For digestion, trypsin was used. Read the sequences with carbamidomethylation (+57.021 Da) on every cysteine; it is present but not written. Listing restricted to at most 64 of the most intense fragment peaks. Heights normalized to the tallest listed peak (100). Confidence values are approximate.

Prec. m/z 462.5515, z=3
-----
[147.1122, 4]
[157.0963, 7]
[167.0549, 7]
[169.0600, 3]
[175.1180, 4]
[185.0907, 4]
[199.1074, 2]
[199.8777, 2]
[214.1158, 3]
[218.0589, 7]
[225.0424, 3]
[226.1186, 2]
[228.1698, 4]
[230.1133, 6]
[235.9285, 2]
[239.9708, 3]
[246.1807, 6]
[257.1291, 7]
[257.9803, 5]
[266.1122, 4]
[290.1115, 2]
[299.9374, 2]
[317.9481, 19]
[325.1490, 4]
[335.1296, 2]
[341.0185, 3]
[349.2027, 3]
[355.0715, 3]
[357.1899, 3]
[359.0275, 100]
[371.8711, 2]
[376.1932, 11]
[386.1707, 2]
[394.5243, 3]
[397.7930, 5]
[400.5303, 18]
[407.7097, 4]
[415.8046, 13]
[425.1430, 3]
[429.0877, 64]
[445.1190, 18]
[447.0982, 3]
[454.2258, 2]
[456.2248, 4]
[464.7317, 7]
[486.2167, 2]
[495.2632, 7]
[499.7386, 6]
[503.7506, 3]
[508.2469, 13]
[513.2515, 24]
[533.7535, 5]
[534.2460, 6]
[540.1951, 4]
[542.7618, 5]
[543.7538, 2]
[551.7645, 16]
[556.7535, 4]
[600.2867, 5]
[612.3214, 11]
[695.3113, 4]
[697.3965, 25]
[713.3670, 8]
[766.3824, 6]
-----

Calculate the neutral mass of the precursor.
The value is 1384.633 Da, the product of (m/z − 1.00728) and 3.

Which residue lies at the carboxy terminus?
Arginine, i.e. R.

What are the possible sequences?
EGPSSNTTVHSNR, high

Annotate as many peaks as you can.
b2-18 at 169.0600, y1 at 175.1180, y4^2+ at 257.1291, b3-18 at 266.1122, y6^2+ at 357.1899, y3 at 376.1932, y11^3+ at 400.5303, y7^2+ at 407.7097, y8^2+ at 464.7317, y9-17^2+ at 499.7386, y9^2+ at 508.2469, y4 at 513.2515, y10-18^2+ at 542.7618, y10^2+ at 551.7645, y11^2+ at 600.2867, y5 at 612.3214, y6 at 713.3670